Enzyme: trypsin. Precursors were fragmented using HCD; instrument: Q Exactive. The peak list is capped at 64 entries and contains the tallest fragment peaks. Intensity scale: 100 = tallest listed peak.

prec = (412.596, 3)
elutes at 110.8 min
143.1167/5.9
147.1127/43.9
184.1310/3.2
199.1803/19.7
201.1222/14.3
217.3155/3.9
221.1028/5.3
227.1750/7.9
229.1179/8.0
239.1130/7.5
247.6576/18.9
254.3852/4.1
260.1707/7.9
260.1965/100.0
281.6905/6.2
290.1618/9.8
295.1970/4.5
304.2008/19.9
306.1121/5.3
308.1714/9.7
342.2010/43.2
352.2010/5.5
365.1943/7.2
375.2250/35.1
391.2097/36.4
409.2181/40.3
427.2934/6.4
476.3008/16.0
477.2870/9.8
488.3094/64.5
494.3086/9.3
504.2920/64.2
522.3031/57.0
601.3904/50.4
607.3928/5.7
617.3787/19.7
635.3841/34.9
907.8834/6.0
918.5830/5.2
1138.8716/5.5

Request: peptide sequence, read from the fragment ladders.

The precursor appears at m/z 412.596 with charge 3+; its neutral mass is 1234.766 Da.

Take water plus a proton (19.018) as the start and read the y series from the C-terminus:
y1 147.1127: +128.0949 = K
y2 260.1965: +113.0838 = L/I
y3 375.2250: +115.0285 = D
y4 488.3094: +113.0844 = L/I
y5 601.3904: +113.0810 = L/I
From the last y ion up to MH+: 634.38 = a gap of unknown composition

The b series is read from the N-terminus and starts from a proton (1.007):
b(n) 308.1714: +307.1641 = a gap of unknown composition
b(n) 409.2181: +101.0467 = T
b(n) 522.3031: +113.0850 = L/I
b(n) 635.3841: +113.0810 = L/I

Together the steps give [307.1641 Da]TLLLLDLK, with each open stretch written as its mass. Leu and Ile weigh the same, so both are written L.

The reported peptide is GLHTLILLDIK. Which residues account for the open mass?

307.1641 Da is GLH, whose residues add up to 307.164.
Its calculated mass is 1234.765 Da, and the precursor gives 1234.766.

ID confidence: high
Assigned peaks: a2 143.12, y1 147.11, LI-CO internal 199.18, LD-CO internal 201.12, HT-H2O internal 221.10, LI internal 227.18, LD internal 229.12, HT internal 239.11, y2 260.20, b3-H2O 290.16, b3 308.17, LLD internal 342.20, y3 375.23, b4-H2O 391.21, b4 409.22, y4 488.31, a5 494.31, b5-H2O 504.29, b5 522.30, y5 601.39, a6 607.39, b6-H2O 617.38, b6 635.38